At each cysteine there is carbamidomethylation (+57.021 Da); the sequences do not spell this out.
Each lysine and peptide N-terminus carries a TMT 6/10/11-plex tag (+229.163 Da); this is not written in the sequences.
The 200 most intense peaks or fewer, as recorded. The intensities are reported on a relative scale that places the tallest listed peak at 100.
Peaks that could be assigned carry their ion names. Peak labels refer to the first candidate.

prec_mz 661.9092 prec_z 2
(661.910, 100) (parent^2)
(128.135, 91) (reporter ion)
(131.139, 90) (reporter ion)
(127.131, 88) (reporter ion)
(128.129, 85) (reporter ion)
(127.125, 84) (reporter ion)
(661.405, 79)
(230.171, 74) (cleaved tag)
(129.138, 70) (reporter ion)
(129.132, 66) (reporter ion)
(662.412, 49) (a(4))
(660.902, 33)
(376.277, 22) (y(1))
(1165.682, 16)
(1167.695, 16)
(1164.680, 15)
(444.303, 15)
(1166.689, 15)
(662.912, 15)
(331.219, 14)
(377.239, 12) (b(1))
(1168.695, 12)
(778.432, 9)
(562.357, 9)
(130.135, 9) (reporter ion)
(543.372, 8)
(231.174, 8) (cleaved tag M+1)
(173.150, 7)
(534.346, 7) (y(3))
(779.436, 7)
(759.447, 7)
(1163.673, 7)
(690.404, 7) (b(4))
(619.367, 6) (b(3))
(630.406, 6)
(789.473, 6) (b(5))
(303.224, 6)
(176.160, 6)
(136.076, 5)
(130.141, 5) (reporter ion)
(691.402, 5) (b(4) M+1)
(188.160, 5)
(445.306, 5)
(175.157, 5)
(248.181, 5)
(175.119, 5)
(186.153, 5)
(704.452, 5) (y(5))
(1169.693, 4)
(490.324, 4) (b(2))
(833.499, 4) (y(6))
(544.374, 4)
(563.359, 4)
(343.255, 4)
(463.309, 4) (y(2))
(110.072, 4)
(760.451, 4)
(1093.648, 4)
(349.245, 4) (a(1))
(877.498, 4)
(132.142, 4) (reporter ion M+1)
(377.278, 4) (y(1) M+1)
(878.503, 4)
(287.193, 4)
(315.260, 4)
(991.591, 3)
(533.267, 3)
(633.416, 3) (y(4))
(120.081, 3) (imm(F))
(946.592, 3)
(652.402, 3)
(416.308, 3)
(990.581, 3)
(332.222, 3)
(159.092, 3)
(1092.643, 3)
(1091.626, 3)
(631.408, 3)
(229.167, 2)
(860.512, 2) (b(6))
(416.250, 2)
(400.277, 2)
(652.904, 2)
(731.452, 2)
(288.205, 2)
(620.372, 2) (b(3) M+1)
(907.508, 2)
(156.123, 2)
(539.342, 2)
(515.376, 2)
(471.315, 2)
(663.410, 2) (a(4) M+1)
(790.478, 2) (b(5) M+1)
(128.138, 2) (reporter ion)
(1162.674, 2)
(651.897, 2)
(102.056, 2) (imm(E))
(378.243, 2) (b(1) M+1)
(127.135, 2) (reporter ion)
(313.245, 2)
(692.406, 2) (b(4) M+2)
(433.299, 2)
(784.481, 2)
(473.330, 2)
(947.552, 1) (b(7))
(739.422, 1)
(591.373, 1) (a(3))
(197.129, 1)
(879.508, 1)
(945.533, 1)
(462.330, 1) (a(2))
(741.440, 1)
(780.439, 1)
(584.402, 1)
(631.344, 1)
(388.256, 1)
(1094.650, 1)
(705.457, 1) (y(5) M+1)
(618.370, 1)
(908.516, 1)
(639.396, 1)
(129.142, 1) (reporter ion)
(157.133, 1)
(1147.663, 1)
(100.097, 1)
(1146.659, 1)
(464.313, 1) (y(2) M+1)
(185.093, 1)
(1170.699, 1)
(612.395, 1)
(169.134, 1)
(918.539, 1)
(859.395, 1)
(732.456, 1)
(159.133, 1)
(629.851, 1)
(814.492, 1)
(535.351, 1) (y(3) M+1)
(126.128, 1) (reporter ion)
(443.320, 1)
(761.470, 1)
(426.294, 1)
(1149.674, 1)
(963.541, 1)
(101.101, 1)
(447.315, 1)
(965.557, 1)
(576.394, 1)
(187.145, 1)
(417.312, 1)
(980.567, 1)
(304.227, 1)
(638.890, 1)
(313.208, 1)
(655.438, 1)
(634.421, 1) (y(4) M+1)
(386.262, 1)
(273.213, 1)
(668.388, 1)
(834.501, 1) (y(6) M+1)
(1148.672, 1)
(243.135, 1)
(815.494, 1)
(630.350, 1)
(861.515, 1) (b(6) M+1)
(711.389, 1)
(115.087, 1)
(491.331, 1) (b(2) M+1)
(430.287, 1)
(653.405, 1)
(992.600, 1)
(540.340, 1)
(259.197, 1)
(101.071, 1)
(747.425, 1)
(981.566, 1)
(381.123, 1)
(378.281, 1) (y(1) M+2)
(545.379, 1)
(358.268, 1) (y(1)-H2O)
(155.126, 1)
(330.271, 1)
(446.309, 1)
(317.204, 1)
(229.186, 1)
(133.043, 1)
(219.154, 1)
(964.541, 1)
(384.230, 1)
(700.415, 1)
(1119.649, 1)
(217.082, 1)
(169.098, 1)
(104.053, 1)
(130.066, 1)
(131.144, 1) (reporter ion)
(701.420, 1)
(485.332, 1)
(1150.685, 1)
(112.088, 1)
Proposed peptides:
#1 FIEAVASK (99%)
Modified residues: only the fixed ones | Calculated mass: 1321.8011 Da | Precursor error: +2.1 ppm | Specificity: one end was not made by the enzyme | Stretches of unproven order: none

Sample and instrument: The proteins had been digested by trypsin. The peptide ions were fragmented by HCD; the mass spectrometer was Q Exactive.